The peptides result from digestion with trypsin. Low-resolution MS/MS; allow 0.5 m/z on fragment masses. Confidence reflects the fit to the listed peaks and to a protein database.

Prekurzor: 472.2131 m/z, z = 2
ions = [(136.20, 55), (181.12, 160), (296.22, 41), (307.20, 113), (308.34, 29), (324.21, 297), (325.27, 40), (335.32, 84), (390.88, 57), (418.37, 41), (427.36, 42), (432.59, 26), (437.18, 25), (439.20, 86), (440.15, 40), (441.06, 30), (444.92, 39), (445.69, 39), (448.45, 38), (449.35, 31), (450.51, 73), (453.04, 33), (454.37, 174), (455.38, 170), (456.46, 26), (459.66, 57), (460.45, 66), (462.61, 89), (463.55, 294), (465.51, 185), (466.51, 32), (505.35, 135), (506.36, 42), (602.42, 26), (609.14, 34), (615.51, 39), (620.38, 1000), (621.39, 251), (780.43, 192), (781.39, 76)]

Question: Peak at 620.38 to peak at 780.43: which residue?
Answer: The spacing comes out at 160.05. That corresponds to cysteine (C) with carbamidomethylation, residue mass 160.03.

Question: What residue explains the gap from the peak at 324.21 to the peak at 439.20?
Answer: They sit 114.99 apart, and that matches aspartate (D) (residue mass 115.03).

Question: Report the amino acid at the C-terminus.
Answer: That is lysine (K).

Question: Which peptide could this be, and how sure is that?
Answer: YC(cam)DGLSTK [0.99]

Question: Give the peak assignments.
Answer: y_6 620.38 | b_2 324.21 | prec-H2O++ 463.55 | y_6 isotope 621.39 | y_7 780.43 | y_5 505.35 | b_3 439.20 | y_3 335.32 | y_7 isotope 781.39 | y_7++ 390.88 | y_5 isotope 506.36 | a_2 296.22 | y_4 448.45 | y_6-H2O 602.42

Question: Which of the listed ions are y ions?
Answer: y3, y4, y5, y6 and y7.